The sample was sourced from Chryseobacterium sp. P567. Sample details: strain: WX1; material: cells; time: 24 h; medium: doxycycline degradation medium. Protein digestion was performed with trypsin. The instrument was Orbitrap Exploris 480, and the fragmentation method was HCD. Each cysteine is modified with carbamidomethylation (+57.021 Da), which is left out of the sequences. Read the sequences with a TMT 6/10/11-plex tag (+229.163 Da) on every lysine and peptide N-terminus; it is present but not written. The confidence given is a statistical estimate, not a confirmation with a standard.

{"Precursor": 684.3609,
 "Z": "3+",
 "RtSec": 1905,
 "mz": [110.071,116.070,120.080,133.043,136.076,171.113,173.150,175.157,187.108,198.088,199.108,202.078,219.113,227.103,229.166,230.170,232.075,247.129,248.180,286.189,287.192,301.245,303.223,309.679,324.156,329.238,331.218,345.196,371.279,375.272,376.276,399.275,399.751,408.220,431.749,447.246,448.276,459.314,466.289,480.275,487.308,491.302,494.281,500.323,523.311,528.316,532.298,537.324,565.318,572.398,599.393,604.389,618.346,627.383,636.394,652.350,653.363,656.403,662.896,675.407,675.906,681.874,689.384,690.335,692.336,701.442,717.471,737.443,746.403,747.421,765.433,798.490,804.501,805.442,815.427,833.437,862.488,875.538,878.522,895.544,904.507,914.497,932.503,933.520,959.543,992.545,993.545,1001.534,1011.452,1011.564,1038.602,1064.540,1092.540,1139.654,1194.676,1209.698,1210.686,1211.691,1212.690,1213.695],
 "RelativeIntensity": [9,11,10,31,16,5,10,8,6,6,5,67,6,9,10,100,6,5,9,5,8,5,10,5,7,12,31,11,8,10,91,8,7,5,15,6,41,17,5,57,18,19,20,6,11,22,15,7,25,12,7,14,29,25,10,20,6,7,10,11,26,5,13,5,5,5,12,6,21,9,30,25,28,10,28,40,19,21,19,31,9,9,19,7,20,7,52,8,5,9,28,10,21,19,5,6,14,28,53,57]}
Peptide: TGVMAGSVCPPEIM(ox)K
Probability correct: 99%
Mods: oxidation on M14
Formula: C82[13C]8H153N19[15N]2O26S3
Calculated mass: 2050.0667 Da
Matched intensity: 47%
Backbone bonds with an ion: 13 of 14
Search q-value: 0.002
Measured neutral mass: 2050.061 Da
Residues whose order the peaks leave open: G2-V3
Fragment annotation:
ion	m/z
y(1)	376.276
y(2)	523.311
y(3)	636.394
y(4)	765.433
y(5)	862.488
y(5)^2	431.749
y(6)	959.543
y(6)^2	480.275
b(1)	331.218
b(3)	487.308
b(4)	618.346
b(5)	689.384
b(6)	746.403
b(7)	833.437
b(8)	932.503
b(9)	1092.540
y(3)-64	572.398
y(4)-64	701.442
y(4)-18	747.421
y(5)-64	798.490
y(5)-64^2	399.751
y(6)-64	895.544
y(6)-64^2	448.276
b(7)-18	815.427
b(8)-18	914.497
a(1)	303.223
a(3)	459.314
a(7)	805.442
a(8)	904.507
a(9)	1064.540
internal PPE	324.156
imm. C(cam)	133.043
cleaved tag	230.170